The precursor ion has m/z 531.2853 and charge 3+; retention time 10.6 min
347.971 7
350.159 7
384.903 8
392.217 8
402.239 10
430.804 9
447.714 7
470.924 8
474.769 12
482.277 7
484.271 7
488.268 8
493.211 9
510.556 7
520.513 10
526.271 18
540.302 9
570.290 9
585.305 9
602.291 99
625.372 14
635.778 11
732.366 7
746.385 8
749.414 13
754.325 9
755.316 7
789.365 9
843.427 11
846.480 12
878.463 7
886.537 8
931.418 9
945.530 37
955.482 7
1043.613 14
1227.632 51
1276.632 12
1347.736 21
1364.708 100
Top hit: VQHKQQQLPDGTGR, probability 0.90
Mods: none
Precursor mass error: +7.2 ppm
Explained intensity: 44%
Cleavages seen: 4 of 13
Precursor neutral mass: 1590.834 Da
Residues whose order the peaks leave open: V1-Q2, K4-Q6, Q7-L8, P9-R14
Matched peaks: y6+ 602.291; b6-NH3+ 732.366; b6+ 749.414; y8+ 843.427; y11+ 1227.632; y12+ 1364.708

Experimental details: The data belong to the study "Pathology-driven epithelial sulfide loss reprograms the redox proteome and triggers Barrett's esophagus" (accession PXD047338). Organism(s): Homo sapiens. The sample: material: esophageal biopsy. Proteolysis: trypsin. Instrument = timsTOF Pro 2.